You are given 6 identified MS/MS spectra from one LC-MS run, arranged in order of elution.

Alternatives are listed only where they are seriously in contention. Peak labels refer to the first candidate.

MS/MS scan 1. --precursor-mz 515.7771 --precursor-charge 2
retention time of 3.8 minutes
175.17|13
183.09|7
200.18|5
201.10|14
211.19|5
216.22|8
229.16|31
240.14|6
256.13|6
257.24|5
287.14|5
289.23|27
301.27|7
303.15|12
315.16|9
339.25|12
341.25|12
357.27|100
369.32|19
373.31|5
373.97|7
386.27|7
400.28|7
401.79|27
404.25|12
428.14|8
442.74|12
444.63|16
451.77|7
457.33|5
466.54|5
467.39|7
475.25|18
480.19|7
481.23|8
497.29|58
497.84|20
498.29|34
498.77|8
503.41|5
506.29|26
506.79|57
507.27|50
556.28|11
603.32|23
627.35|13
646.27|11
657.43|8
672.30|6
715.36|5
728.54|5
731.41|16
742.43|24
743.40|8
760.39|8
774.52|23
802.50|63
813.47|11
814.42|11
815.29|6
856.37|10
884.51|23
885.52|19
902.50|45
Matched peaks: 357.27 -> a3 | 506.79 -> precursor-18^2 | 902.50 -> y8 | 229.16 -> a2 | 289.23 -> y3 | 742.43 -> b6 | 774.52 -> y7 | 884.51 -> b8 | 201.10 -> y2-17 | 627.35 -> b5 | 404.25 -> y4 | 442.74 -> b8^2 or y8-18^2 | 646.27 -> y6 | 813.47 -> b7 | 481.23 -> b4-17 | 743.40 -> b6 13C | 386.27 -> y4-18 | 451.77 -> y8^2 | 240.14 -> b2-17 | 257.24 -> b2 | 200.18 -> y2-18
Candidate sequences:
  KQQLEDAAK - high
Intensity explained: 42%; Bond coverage: 7 of 8; Source protein: Eukaryotic translation initiation factor 3 subunit C (AB1Y20_020245, A0AB34JWN6); Location: 470-478

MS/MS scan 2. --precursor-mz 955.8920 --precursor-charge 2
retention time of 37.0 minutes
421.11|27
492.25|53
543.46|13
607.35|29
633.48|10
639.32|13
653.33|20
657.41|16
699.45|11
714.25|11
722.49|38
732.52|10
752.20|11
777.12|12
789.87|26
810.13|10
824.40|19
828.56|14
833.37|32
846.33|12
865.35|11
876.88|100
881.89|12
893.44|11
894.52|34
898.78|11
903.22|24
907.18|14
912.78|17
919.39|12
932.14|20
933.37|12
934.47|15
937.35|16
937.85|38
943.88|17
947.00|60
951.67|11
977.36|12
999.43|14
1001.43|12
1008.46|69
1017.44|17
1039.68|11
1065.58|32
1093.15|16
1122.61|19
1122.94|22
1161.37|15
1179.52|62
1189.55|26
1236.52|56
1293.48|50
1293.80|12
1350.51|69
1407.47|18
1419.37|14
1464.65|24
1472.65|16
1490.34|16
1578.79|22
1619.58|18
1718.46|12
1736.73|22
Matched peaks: 876.88 -> y22^2 | 1350.51 -> y16 | 1008.46 -> y10 | 1179.52 -> y13 | 947.00 -> precursor-18^2 | 1236.52 -> y14 | 492.25 -> y4 | 1293.48 -> y15 | 722.49 -> y6 | 894.52 -> y8 | 833.37 -> y21^2 | 1065.58 -> y11 | 607.35 -> y5 | 421.11 -> y3 | 1189.55 -> b18 | 789.87 -> y20^2 | 1464.65 -> y18 | 903.22 -> b14 | 1736.73 -> b23 | 1578.79 -> y20 | 1122.61 -> y12 | 1619.58 -> b22-18 | 1407.47 -> y17 | 1017.44 -> b16 | 1472.65 -> b21-18 | 657.41 -> b10-18 | 934.47 -> y9-17 | 999.43 -> b16-18 | 1419.37 -> b20 | 846.33 -> b13 | 714.25 -> b11-18 | 951.67 -> y9 | 732.52 -> b11
Candidate sequences:
  SASSGGGGGGGGGGGGGDDDAFVR - high
Intensity explained: 70%; Bond coverage: 19 of 23; Source protein: AAA+ ATPase domain-containing protein (AB1Y20_020732, A0AB34JW07); Location: 74-97

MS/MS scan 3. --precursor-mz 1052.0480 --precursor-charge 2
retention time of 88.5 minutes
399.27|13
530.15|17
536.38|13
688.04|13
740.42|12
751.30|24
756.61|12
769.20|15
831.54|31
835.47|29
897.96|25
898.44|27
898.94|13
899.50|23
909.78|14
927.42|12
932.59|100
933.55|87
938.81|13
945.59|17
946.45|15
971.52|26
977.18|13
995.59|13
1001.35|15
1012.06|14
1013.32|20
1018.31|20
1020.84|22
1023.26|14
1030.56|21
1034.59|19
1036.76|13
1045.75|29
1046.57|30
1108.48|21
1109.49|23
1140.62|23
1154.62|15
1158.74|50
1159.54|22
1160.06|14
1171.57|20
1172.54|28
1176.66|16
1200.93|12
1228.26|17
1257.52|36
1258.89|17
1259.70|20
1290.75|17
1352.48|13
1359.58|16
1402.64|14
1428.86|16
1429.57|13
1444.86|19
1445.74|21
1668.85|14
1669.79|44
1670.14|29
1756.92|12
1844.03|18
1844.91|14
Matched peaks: 932.59 -> y9 | 1158.74 -> y11 | 1257.52 -> y12 | 831.54 -> y8 | 1045.75 -> y10 | 1159.54 -> y11 13C | 1171.57 -> b11 | 1844.03 -> b18 | 945.59 -> b9 | 1154.62 -> b11-17 | 1844.91 -> b18 13C | 1668.85 -> y16 | 927.42 -> b9-18
Candidate sequences:
  M(ox)ISSPQGEVIITNDGATILK - fairly high
Intensity explained: 27%; Bond coverage: 7 of 19; Source protein: T-complex protein 1 subunit delta (AB1Y20_014636, A0AB34IE59); Location: 68-87

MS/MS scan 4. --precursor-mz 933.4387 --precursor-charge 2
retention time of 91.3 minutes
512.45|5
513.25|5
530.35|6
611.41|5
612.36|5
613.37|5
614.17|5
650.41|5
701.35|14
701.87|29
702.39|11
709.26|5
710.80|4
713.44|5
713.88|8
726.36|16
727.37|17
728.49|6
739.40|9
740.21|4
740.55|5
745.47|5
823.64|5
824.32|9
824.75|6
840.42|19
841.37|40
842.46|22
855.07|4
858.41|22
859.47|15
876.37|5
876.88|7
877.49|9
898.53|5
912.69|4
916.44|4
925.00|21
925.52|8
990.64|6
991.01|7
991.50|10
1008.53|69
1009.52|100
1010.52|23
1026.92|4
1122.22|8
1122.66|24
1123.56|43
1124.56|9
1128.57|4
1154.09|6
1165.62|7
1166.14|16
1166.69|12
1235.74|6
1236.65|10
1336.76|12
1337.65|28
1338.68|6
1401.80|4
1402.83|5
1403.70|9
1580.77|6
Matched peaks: 1008.53 -> y10 | 841.37 -> b8-17 | 1122.66 -> y11 | 858.41 -> b8 | 842.46 -> b8-17 13C | 840.42 -> b8-18 | 727.37 -> b7-17 | 726.36 -> b7-18 | 859.47 -> b8 13C | 1336.76 -> y13 | 1166.69 -> b12-18 | 991.50 -> y10-17 | 739.40 -> y7 | 1235.74 -> y12 | 990.64 -> y10-18 | 728.49 -> b7-17 13C | 530.35 -> b5 | 611.41 -> y5 | 1402.83 -> b14 | 513.25 -> b5-17 | 740.21 -> y7 13C
Candidate sequences:
  TGQGWTLNPGDGAFYGPK - fairly high
Intensity explained: 40%; Bond coverage: 7 of 17; Source protein: Probable threonine--tRNA ligase, cytoplasmic (AB1Y20_004623, A0AB34IZL9); Location: 568-585

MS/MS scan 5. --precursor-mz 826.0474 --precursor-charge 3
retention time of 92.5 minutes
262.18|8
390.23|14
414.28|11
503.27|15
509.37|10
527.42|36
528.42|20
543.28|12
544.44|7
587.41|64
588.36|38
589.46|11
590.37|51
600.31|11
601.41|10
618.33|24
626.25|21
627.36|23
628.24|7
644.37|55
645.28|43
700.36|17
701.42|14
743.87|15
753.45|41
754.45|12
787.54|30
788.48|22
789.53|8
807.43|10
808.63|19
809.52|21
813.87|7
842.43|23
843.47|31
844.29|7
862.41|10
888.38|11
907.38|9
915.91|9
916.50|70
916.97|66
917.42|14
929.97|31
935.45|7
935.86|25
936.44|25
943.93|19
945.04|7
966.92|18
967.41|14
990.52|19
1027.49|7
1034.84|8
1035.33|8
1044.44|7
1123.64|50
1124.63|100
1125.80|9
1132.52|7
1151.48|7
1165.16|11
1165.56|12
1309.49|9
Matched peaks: 587.41 -> b12-18^2 | 590.37 -> y5 | 753.45 -> y6 | 929.97 -> y18^2 | 618.33 -> b6 | 990.52 -> b10 | 943.93 -> b19^2 | 700.36 -> y13^2 | 743.87 -> y14^2 | 503.27 -> y4 | 390.23 -> y3 | 754.45 -> y6 13C | 600.31 -> b6-18 | 1165.16 -> y23^2 | 862.41 -> b18^2 | 807.43 -> y7-17 | 1044.44 -> b21^2 | 1151.48 -> b23^2
Candidate sequences:
  FNSIGVSDGISNGTDGMAYSLQSR - fairly high
Intensity explained: 28%; Bond coverage: 9 of 23; Source protein: dihydroxy-acid dehydratase (AB1Y20_002316, A0AB34J8S5); Location: 129-152

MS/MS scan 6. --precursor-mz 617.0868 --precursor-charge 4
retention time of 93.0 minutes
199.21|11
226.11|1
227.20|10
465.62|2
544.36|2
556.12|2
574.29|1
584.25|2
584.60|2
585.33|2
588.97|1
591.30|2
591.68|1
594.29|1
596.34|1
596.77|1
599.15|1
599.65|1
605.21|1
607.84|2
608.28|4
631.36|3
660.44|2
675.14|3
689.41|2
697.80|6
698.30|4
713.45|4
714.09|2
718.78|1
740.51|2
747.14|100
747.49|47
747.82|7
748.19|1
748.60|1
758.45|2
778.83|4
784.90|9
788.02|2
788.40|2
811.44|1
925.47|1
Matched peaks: 747.14 -> y21^3 | 199.21 -> a2 | 227.20 -> b2 | 784.90 -> y22^3 | 697.80 -> y13^2 | 713.45 -> y20^3 | 675.14 -> y19^3
Candidate sequences:
  LITDMLAANKPVAAVC(cam)HGPIVFK - fairly high
Intensity explained: 55%; Bond coverage: 5 of 22; Source protein: DJ-1/PfpI domain-containing protein (AB1Y20_009206, A0AB34K010); Location: 203-225

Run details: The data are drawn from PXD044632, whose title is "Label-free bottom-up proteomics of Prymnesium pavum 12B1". Species: Prymnesium parvum. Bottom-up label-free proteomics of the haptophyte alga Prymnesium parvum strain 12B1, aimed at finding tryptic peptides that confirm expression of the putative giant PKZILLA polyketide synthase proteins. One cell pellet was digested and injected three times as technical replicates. Recorded for this sample: strain: 12B1; material: lyophilized cell pellet; extract: tryptic peptides (urea/SDS lysate). Proteins were subjected to digestion with trypsin. Instrument: Orbitrap Fusion; fragmentation: CID. Fragment tolerance: 0.5 m/z.